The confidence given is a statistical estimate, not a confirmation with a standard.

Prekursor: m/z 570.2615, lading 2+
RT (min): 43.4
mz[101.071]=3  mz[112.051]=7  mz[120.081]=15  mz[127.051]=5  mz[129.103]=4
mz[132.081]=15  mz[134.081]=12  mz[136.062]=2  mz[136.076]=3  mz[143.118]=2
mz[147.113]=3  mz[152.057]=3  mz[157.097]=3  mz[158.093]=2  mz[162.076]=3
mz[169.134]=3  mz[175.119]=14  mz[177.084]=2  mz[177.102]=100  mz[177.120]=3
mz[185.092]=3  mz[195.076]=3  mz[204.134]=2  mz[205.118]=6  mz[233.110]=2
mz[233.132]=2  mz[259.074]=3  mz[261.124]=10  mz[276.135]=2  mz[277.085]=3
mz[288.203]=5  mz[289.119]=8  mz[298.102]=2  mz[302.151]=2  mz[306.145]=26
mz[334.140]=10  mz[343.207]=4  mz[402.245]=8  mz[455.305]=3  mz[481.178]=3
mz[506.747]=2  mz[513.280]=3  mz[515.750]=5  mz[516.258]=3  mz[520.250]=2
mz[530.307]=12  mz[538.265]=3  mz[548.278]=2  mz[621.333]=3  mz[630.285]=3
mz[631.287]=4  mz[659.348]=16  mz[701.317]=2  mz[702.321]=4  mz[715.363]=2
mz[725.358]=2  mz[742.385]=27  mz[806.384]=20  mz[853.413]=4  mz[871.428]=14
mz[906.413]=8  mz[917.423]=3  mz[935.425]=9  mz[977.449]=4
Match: (cam)-FEM(ox)EQNLR, 85%
Chemical formula: C47H74N14O17S
Mass error: +0.6 ppm
Backbone bonds with an ion: 7 of 7
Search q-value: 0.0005
From protein: Keratin, type I cytoskeletal 9 (KRT9, P35527)
Organism: Homo sapiens
Observed mass: 1138.508 Da
Order not fixed by the main ion series: none
Fragment annotation: 101.071 is Q immonium | 120.081 is F immonium | 158.093 is y1-NH3 | 175.119 is y1 | 177.102 is a1 | 259.074 is int. EM(ox)-H2O | 277.085 is int. EM(ox) | 288.203 is y2 | 306.145 is a2 | 334.140 is b2 | 402.245 is y3 | 481.178 is b3 | 513.280 is y4-NH3 | 530.307 is y4 | 538.265 is parent-CH4SO 2+ | 659.348 is y5 | 742.385 is y6-CH4SO | 806.384 is y6 | 871.428 is y7-CH4SO | 917.423 is y7-H2O | 935.425 is y7

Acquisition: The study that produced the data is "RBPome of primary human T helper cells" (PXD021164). The sample was prepared from Homo sapiens. Experimental condition: material: CD4+ T helper cells (TH0 culture); treatment: UV crosslinking; extract: oligo-dT RNA interactome capture eluate, RNase treated. Enzymatic digestion was performed using trypsin. Acquisition: HCD on Q Exactive HF.